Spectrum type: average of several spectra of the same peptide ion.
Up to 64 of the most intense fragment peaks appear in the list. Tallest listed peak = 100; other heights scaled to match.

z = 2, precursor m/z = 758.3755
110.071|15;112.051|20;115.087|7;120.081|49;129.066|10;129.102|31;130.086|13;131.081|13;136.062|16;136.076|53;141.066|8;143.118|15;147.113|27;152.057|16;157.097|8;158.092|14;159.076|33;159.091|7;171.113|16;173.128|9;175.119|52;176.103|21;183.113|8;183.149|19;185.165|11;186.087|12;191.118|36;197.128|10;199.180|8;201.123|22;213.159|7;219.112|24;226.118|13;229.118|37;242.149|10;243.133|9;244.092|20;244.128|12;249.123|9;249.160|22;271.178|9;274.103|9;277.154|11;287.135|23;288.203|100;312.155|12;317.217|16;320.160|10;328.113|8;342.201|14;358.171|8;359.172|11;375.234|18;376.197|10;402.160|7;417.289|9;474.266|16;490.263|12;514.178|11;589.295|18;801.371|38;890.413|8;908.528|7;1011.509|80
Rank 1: AFTGQPLPDDADLR [near certain, 99%]
Formula: C66H102N18O23 | Share of listed intensity explained: 41% | Backbone bonds with an ion: 8 of 13 | Source protein: Met repressor (metJ, P0A8U6) | Residues: 65-78 | Organism: Escherichia coli | Residues the ladder does not order: A1-F2, G4-Q5, P6-L7, P8-D9, A11-D12
Interpreted peaks: y2+ (288.203) | y9+ (1011.509) | y1+ (175.119) | immonium F (120.081) | y7+ (801.371) | a2+ (191.118) | b2+ (219.112) | int TGQ (287.135) | y5+ (589.295) | y4+ (474.266) | y1-NH3+ (158.092) | int PDDAD (514.178) | b4-H2O+ (359.172) | b3+ (320.160) | y2-NH3+ (271.178) | int PDD (328.113)

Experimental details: Species of origin: Escherichia coli. Fragmentation was carried out by HCD.